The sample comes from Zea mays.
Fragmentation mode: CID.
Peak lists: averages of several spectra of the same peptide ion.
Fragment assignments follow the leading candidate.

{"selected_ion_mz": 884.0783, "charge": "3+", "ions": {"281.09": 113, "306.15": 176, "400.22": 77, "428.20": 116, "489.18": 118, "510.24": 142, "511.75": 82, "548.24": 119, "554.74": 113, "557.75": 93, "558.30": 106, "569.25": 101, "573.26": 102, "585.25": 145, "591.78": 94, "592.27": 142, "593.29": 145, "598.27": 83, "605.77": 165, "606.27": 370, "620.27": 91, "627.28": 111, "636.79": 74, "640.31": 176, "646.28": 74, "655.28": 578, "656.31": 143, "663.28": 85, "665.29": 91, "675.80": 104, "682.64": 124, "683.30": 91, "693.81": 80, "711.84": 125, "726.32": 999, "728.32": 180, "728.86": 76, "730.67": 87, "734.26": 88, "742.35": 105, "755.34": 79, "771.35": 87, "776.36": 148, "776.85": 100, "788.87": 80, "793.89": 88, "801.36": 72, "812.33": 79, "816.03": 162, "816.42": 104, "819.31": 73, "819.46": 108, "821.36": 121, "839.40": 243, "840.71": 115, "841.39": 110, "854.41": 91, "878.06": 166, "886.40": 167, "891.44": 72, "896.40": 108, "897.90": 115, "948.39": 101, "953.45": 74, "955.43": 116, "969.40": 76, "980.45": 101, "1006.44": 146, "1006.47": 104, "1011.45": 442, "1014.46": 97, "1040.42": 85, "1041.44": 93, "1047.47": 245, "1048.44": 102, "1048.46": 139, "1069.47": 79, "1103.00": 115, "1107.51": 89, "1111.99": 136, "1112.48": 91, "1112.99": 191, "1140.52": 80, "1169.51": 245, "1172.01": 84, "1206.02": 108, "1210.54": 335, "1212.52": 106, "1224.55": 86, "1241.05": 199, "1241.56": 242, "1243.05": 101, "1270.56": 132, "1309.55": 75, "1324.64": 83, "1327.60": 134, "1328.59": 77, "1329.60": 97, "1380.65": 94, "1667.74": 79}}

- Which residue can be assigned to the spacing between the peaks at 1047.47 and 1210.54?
  Gap of 163.07 observed, consistent with residue mass 163.06 for tyrosine (Y).

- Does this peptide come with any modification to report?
  Modifications to report: none.

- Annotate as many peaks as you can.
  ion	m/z
y2	306.15
a5	400.22
b5	428.20
y10-NH3^2	548.24
y11^2	585.25
b12^2	605.77
PNGHDV internal	620.27
y12-NH3^2	627.28
y5	655.28
y14-H2O^2	711.84
y6	726.32
y7-H2O	821.36
y7	839.40
precursor-H2O^3	878.06
b19-NH3^2	897.90
b10	948.39
y18-NH3^2	969.40
y19^2	1006.47
y9	1011.45
b11	1047.47
b11 M+1	1048.46
y21-H2O^2	1103.00
y21^2	1111.99
y10	1112.48
y11	1169.51
b12	1210.54
y12	1270.56
y13-H2O	1309.55
y13	1327.60
y13 M+1	1328.59
y13 M+2	1329.60
b14	1380.65

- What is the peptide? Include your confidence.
  AVAADPNGHDVYIGTGTGDLASFDMR 99%

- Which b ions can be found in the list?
  b5, b10, b11, b12 and b14.

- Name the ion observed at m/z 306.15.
  That's y2 at m/z 306.15, in other words the last 2 residues (MR), charge 1+.